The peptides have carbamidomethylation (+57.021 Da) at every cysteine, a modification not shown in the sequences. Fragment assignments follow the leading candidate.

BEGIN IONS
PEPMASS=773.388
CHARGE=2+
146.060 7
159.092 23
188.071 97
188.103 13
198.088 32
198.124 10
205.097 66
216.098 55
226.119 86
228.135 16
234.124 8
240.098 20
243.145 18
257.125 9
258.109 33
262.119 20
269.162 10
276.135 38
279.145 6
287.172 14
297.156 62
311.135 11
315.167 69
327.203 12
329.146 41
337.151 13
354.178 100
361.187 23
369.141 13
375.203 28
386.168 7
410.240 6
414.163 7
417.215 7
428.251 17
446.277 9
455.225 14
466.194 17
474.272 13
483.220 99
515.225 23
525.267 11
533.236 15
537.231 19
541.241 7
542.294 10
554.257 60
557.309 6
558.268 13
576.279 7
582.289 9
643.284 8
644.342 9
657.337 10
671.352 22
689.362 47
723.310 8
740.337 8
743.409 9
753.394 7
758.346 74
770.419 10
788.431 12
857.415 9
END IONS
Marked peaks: imm W at 159.092 | a_2 at 188.103 | b_2-H2O at 198.088 | int. PQ-CO at 198.124 | y_1 at 205.097 | b_2 at 216.098 | int. PQ at 226.119 | int. IN at 228.135 | int. NF-CO at 234.124 | int. QE-H2O at 240.098 | int. QQ at 257.125 | int. QE at 258.109 | int. NF at 262.119 | y_2 at 276.135 | a_3 at 287.172 | b_3-H2O at 297.156 | int. QEA-H2O at 311.135 | b_3 at 315.167 | int. VIN at 327.203 | int. QEA at 329.146 | int. PQQ at 354.178 | int. NFV at 361.187 | int. INF at 375.203 | int. QQE at 386.168 | b_4-H2O at 410.240 | b_4 at 428.251 | int. VINF at 474.272 | int. PQQE at 483.220 | y_4-H2O at 515.225 | b_5-NH3 at 525.267 | y_4 at 533.236 | b_5 at 542.294 | int. PQQEA at 554.257 | y_5-H2O at 643.284 | b_6-H2O at 671.352 | b_6 at 689.362 | y_6-H2O at 740.337 | y_6 at 758.346 | b_7-H2O at 770.419 | b_7 at 788.431 | y_7 at 857.415
Proposed sequence: NTVINFVPQQEAW (very high)
Molecular formula: C71H104N18O21 | Matched intensity: 79% | Cleavages seen: 9 of 12 | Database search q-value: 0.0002 | Taxon: Caenorhabditis elegans | Observed mass: 1544.761 Da | Specificity: one end was not made by the enzyme

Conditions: The sample originates from Caenorhabditis elegans. The sample: strain: syp-4::ha(ie29); gfp::cosa-1(meIs8); genotype: HA-tagged SYP-4, GFP-tagged COSA-1; material: meiotic nuclei from germline; time: young adult (48 hours after L1); medium: peptone-enriched nematode growth medium with E. coli OP50; treatment: bait: anti-HA antibody (SYP-4::HA); extract: anti-HA immunoprecipitation, in-gel digestion. Proteins were cut into peptides with chymotrypsin.